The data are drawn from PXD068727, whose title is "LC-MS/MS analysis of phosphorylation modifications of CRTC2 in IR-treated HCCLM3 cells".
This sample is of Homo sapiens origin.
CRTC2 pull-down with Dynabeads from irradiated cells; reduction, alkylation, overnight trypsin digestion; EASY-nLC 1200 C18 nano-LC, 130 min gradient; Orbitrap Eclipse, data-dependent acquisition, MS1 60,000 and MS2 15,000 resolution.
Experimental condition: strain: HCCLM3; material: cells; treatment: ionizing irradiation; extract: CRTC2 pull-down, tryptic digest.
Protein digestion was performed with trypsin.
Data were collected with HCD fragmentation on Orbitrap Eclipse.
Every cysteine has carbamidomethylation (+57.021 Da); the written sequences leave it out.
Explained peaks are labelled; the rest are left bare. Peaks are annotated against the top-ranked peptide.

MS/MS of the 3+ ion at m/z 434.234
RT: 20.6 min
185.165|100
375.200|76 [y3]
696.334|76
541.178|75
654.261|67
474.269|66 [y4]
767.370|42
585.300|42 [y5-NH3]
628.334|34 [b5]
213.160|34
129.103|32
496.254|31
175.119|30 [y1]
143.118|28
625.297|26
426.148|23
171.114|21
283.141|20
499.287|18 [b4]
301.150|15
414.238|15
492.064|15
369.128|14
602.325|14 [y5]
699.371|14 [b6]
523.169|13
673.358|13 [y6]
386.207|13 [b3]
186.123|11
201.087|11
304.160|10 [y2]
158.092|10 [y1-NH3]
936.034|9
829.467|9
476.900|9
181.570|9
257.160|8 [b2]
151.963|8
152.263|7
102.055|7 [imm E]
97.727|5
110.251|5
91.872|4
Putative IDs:
- KQELEAQVAER, 99%
Formula: C54H93N17O20
Share of listed intensity explained: 33%
Protein: Trichoplein keratin filament-binding protein (TCHP, Q9BT92)
Location: 434-444
Species: Homo sapiens
Measured neutral mass: 1299.680 Da
Order not shown by the fragments: K1-Q2